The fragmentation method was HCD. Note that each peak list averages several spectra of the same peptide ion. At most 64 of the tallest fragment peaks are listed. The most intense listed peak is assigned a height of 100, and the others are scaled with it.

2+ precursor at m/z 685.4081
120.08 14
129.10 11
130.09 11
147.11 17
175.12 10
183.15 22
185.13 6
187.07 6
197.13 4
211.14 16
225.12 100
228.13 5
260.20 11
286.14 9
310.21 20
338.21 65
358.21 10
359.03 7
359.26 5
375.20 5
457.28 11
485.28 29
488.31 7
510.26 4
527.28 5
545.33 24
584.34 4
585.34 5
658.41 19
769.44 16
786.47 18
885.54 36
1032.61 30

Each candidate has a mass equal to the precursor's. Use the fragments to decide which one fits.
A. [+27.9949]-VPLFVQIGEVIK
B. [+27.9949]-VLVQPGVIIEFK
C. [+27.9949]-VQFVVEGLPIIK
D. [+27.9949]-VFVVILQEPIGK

Candidate A, [+27.9949]-VPLFVQIGEVIK.

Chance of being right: 0.99
Peak labels: y1 at 147.11, y2 at 260.20, y3 at 359.26, y4 at 488.31, y5 at 545.33, y6 at 658.41, y7 at 786.47, y8 at 885.54, y9 at 1032.61, b2 at 225.12, b3 at 338.21, b4 at 485.28, b5 at 584.34, y1-H2O at 129.10, y1-NH3 at 130.09, y7-NH3 at 769.44, a2 at 197.13, a3 at 310.21, a4 at 457.28, int. PL-CO at 183.15, int. GE at 187.07, int. PL at 211.14, int. VQ at 228.13, int. GEV at 286.14, int. PLF at 358.21, int. FVQ at 375.20, int. PLFVQ at 585.34, F immonium at 120.08